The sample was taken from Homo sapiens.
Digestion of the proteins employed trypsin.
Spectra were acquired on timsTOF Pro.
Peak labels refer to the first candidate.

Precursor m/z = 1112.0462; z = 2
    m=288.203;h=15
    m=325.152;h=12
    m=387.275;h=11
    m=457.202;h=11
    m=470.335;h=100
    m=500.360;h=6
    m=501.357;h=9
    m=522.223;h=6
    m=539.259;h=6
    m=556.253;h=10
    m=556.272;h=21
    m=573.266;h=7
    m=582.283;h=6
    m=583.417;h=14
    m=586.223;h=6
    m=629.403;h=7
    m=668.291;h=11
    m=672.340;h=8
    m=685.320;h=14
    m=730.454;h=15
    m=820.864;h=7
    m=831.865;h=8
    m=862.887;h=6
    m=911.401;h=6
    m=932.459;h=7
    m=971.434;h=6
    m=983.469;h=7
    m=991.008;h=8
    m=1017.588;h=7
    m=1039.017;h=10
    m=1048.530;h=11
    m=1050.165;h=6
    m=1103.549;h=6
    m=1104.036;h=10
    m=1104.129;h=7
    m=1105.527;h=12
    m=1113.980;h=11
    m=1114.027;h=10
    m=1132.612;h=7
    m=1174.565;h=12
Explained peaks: y2+ +LR at 288.203; y3+ +V at 387.275; y4+ +L at 500.360; y5+ +E at 629.403; y6+ +T at 730.454; y8+ +C[Propionamide]I at 1017.588; b4+ at 457.202; b5+ +V at 556.272; b6+ +E at 685.320; y15-NH3++ at 932.459; y17-NH3++ at 1039.017; b3-H2O+ at 325.152; b5-NH3+ at 539.259; b6-NH3+ at 668.291; prec-NH3++ at 1103.549
Sequence: ENVNVEEMFNC[Propionamide]ITELVLR 99%
Modified residues: propionamide on C11
Molecular formula: C95H155N25O32S2
Share of listed intensity explained: 35%
Cleavages seen: 9 of 17
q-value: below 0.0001
Protein: Ras-related protein Rab-35 (RAB35, Q15286)
Position in protein: 153-170
Precursor neutral mass: 2222.078 Da